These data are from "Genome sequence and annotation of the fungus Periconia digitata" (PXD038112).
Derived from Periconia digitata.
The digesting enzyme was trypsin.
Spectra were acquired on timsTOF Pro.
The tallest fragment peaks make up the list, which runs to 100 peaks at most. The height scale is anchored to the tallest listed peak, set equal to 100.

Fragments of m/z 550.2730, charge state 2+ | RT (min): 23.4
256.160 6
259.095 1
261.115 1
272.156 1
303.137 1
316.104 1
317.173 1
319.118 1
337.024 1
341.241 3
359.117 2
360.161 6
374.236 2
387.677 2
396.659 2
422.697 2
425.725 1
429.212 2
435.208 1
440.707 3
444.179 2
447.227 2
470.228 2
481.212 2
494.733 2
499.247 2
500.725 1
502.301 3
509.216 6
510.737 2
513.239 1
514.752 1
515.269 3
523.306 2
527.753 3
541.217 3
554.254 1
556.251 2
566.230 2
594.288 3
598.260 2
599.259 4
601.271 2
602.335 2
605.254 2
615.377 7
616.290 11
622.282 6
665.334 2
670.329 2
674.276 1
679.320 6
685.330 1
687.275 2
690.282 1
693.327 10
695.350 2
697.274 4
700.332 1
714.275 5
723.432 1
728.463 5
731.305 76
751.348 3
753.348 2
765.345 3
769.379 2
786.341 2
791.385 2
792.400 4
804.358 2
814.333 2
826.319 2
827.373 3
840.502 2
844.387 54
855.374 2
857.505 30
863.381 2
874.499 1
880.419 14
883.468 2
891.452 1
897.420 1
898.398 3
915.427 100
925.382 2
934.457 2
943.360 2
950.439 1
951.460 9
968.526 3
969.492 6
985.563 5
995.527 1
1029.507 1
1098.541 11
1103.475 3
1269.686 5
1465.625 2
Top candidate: ALAIDQQHGF
Conf.: firm, 99%
PTMs: none | Chemical formula: C49H74N14O15 | Calculated mass: 1098.5458 Da | Mass error: -13.0 ppm | Explained intensity: 51% | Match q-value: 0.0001 | Protein match: RRM domain-containing protein (PDIGIT_LOCUS13774, A0A9W4XR55) | Taxon: Periconia digitata | Measured neutral mass: 1098.531 Da | Termini: one end was not made by the enzyme
Explained peaks: 256.160 b3 | 360.161 y3 | 422.697 y7^2 | 514.752 y9^2 | 599.259 y5-17 | 616.290 y5 | 714.275 y6-17 | 731.305 y6 | 827.373 y7-17 | 844.387 y7 | 897.420 y8-18 | 898.398 y8-17 | 915.427 y8 | 934.457 b9